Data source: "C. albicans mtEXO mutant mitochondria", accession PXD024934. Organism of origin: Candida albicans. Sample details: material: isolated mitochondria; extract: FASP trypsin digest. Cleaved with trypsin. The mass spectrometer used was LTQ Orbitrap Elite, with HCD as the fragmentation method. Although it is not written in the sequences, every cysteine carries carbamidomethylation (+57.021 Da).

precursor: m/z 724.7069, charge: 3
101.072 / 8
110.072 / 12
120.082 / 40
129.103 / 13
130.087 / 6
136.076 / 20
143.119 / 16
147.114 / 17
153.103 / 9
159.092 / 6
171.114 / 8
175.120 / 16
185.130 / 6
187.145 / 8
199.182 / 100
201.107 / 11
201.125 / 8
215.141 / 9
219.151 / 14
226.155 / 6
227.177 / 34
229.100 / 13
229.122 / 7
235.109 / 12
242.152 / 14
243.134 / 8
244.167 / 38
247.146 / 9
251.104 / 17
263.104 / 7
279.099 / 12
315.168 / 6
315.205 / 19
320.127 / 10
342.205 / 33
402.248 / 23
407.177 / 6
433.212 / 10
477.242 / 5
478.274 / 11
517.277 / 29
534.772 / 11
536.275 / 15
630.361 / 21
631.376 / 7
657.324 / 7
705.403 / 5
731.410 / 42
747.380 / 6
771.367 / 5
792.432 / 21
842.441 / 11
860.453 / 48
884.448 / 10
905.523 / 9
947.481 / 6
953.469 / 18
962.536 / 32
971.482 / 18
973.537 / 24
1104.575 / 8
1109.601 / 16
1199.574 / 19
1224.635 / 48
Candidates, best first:
1. VFCLHGGLSPMIETIDQVR (confidence 0.99)
Molecular formula: C95H154N26O28S2
Monoisotopic mass: 2171.0867 Da
Precursor error: +5.6 ppm
Bond coverage: 14 of 18
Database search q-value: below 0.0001
From protein: Serine/threonine-protein phosphatase (PPH21, A0A1D8PJ80)
Protein positions: 214-232
Measured neutral mass: 2171.099 Da
Order not fixed by the main ion series: V1-F2, L4-H5, Q17-V18
Explained peaks: Q immonium at 101.072, H immonium at 110.072, F immonium at 120.082, y1 at 175.120, a2 at 219.151, b2 at 247.146, internal GGLS at 315.168, y3 at 402.248, b3 at 407.177, b9-H2O 2+ at 477.242, y4 at 517.277, b10 2+ at 534.772, y5 at 630.361, b5 at 657.324, y6 at 731.410, b7 at 771.367, y7-H2O at 842.441, y7 at 860.453, b8 at 884.448, b9-H2O at 953.469, b9 at 971.482, y8 at 973.537, y9 at 1104.575, b11 at 1199.574